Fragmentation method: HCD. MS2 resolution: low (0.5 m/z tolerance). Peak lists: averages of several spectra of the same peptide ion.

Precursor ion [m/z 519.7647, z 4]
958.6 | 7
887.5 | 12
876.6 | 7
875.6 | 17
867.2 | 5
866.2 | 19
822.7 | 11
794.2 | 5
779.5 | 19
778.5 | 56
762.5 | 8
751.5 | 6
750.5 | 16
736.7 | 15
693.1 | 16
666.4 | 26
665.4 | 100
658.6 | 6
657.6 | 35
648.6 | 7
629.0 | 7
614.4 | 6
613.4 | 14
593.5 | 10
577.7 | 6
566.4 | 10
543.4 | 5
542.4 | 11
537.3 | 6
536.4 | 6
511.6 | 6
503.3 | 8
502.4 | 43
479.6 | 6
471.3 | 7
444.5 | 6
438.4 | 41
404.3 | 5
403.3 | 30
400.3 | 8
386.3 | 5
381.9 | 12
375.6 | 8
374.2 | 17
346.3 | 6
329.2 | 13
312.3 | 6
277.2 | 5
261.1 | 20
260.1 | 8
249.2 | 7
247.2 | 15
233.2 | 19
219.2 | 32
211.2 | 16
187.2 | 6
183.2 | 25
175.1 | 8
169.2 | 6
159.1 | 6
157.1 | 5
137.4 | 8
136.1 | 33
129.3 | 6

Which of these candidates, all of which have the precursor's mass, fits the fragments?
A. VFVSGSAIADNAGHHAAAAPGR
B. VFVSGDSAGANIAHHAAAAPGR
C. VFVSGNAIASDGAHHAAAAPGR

It is B, VFVSGDSAGANIAHHAAAAPGR. b and y ions with a match: 18 for A, 25 for B and 19 for C.

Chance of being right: 0.99
Annotated peaks:
| m/z | ion |
|---|---|
| 175.1 | y1 |
| 219.2 | a2 |
| 247.2 | b2 |
| 312.3 | y3-NH3 |
| 329.2 | y3 |
| 346.3 | b3 |
| 400.3 | y4 |
| 444.5 | y9++ |
| 471.3 | y5 |
| 536.4 | y11++ |
| 542.4 | y6 |
| 543.4 | y6 isotope |
| 593.5 | y12++ |
| 613.4 | y7 |
| 614.4 | y7 isotope |
| 629.0 | y13++ |
| 657.6 | y14++ |
| 693.1 | y15++ |
| 736.7 | y16++ |
| 750.5 | y8 |
| 751.5 | y8 isotope |
| 794.2 | y17++ |
| 822.7 | y18++ |
| 866.2 | y19++ |
| 887.5 | y9 |
| 958.6 | y10 |